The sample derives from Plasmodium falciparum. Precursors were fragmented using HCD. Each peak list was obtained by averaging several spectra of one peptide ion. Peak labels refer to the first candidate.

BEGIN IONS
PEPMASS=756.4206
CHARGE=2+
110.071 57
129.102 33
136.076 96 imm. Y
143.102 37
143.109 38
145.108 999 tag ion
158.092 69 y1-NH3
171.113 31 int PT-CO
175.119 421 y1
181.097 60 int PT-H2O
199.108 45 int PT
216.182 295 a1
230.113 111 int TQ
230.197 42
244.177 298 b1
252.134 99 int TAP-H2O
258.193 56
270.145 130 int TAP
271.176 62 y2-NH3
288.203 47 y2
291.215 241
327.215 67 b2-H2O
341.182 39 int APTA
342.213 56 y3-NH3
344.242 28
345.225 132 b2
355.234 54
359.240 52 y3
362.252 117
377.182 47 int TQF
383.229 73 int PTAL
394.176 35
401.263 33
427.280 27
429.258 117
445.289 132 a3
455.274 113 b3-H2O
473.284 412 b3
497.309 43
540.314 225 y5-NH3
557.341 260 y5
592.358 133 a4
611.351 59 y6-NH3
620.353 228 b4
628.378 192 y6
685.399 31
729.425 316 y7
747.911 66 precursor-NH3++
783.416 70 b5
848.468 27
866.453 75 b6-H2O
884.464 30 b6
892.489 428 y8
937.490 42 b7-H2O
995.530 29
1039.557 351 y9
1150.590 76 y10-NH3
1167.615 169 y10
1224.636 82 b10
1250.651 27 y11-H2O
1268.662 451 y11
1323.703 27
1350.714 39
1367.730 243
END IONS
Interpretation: (+144.10)-VTQFYTAPTALR, 99%
Explained intensity: 84% | Order taken from the database: P8-T9